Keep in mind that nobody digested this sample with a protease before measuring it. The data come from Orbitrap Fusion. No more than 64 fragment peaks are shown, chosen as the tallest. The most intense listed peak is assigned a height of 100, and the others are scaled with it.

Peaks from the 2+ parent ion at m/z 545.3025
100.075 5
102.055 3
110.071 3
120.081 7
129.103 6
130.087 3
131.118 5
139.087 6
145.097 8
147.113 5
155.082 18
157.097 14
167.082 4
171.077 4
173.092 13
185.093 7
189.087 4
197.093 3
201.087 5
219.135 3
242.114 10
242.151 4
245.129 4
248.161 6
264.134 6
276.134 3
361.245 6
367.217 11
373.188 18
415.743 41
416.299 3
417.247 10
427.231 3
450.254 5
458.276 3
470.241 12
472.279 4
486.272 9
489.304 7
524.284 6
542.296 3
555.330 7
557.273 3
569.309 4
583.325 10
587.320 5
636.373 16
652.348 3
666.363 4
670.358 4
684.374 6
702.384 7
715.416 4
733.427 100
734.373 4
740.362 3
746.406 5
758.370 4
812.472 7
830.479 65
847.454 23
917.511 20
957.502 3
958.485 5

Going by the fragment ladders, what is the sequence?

Precursor (2+) at m/z 545.3025: neutral mass 1088.590 Da.

y ladder (C-terminus first), start = water + proton (19.018):
y1 147.113: +128.095 = K
y2 248.161: +101.048 = T
y3 361.245: +113.084 = L/I
y4 489.304: +128.059 = Q
y5 636.373: +147.069 = F
y6 733.427: +97.054 = P
y7 830.479: +97.052 = P
y8 917.511: +87.032 = S
MH+ exceeds the last y ion by 172.09, corresponding to a gap that may be A + T (this step gives no order)

Together the steps give [gap 172.09]SPPFQLTK, with each open stretch written as its mass. L = Leu or Ile.

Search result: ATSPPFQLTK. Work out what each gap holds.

AT weighs 172.085, for the gap of 172.09.
Its calculated mass is 1088.587 Da, and the precursor gives 1088.590.

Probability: 99%
Identified fragments: 733.427: y6 | 830.479: y7 | 415.743: y7(2+) | 917.511: y8 | 373.188: int PFQ | 155.082: b2-H2O | 636.373: y5 | 157.097: int SP-CO | 173.092: b2 | 470.241: int PPFQ | 367.217: y6(2+) | 242.114: b3-H2O | 583.325: int PPFQL | 486.272: int PFQL | 145.097: a2 | 489.304: y4 | 185.093: int SP | 120.081: Imm-F | 812.472: y7-H2O | 361.245: y3 | 684.374: int PPFQLT | 129.103: y1-H2O | 248.161: y2 | 587.320: int PFQLT | 450.254: y8-H2O(2+) | 147.113: y1 | 189.087: int TS | 715.416: y6-H2O | 472.279: y4-NH3 | 167.082: int SP-H2O | 171.077: int TS-H2O | 242.151: int QL | 245.129: int PF | 276.134: int FQ | 130.087: y1-NH3